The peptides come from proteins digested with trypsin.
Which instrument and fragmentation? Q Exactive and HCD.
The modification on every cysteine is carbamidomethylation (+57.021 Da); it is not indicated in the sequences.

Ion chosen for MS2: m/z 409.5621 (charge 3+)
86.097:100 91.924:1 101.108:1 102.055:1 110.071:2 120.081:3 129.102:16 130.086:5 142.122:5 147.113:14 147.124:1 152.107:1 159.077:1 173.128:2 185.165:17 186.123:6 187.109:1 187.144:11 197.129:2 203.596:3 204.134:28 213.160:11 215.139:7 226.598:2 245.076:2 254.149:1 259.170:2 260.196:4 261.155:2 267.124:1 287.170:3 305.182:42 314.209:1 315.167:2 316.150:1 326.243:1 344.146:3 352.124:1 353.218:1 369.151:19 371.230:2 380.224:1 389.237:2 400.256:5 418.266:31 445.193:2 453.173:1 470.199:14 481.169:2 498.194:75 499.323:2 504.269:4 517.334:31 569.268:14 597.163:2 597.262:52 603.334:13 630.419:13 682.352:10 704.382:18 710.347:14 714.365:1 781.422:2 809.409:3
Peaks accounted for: y1 +K at 147.113; y2 +G at 204.134; y3 +T at 305.182; y4 +L at 418.266; y5 +V at 517.334; y5++ at 259.170; y6 +I at 630.419; b3 +RD(-18.01)D at 369.151; b4 +E at 498.194; b5 +V at 597.262; b6 +I at 710.347; b7 +V at 809.409; y1-H2O at 129.102; y1-NH3 at 130.086; y2-H2O at 186.123; y2-NH3 at 187.109; y3-H2O at 287.170; y4-H2O at 400.256; y5-H2O at 499.323; b3-NH3 at 352.124; b4-NH3 at 481.169; a4 at 470.199; a5 at 569.268; a6 at 682.352; a7 at 781.422; TG internal at 159.077; VI-CO internal at 185.165; LT-CO internal at 187.144; LT-H2O internal at 197.129; VI internal at 213.160; LT internal at 215.139; DE internal at 245.076; VLT internal at 314.209; IVL internal at 326.243; DEV internal at 344.146; VLTG internal at 371.230; imm. L/I at 86.097; imm. K at 101.108; imm. E at 102.055
Leading candidate: RD(-18.01)DEVIVLTGK
Estimated probability: 45%
Runners-up: RDD(-18.01)EVIVLTGK (confidence 45%)
Observed mass: 1225.664 Da